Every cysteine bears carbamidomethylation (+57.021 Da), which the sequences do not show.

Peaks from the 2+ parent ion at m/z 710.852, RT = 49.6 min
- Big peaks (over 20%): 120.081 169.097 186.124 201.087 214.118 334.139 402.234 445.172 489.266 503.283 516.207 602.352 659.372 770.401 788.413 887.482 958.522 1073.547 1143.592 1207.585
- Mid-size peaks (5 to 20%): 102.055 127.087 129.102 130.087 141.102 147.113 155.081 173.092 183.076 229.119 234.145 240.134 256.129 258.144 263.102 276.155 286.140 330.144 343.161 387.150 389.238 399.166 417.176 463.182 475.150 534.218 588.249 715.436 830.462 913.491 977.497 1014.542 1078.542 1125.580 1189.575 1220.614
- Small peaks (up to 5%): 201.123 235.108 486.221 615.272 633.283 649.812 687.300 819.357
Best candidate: EAFDAVEGLSPASK 0.99
PTMs: none; Bond coverage: 11 of 13; Source protein: Uncharacterized protein (SMACR_07064, A0A8S9A0S4); Taxon: Sordaria macrospora; Precursor neutral mass: 1419.689 Da; Order not shown by the fragments: E1-A2, P11-A12
Fragment assignments:
ion	m/z
a1	102.055
immonium F	120.081
y1-H2O	129.102
y1-NH3	130.087
PA-CO internal	141.102
y1	147.113
PA internal	169.097
a2	173.092
b2-H2O	183.076
b2	201.087
LS internal	201.123
VE internal	229.119
y2	234.145
FD-CO internal	235.108
GLS-H2O internal	240.134
SPA internal	256.129
GLS internal	258.144
FD internal	263.102
DAV internal	286.140
b3-H2O	330.144
AFD internal	334.139
y4	402.234
b4-H2O	445.172
b4	463.182
y5	489.266
b5-H2O	516.207
b5	534.218
y6	602.352
b6-H2O	615.272
b6	633.283
y7	659.372
y8-H2O	770.401
y8	788.413
b8	819.357
y9	887.482
y10	958.522
y11	1073.547
y12	1220.614
Likely interfering peptide: NVETM[Oxidation]DLVNIEK [z=2] - b2 214.118, y2 276.155, b3 343.161, y3 389.238, y4 503.283, y6 715.436, y7 830.462, y8 977.497, y9 1078.542, y10 1207.585

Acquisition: Species of origin: Sordaria macrospora. Experimental condition: strain: R19027 (wild type); genotype: wild type; genome: PRJNA391581; material: mycelium; time: 7 days; medium: BMM liquid medium; method: trypsin digestion, pH 8. Proteolysis: trypsin.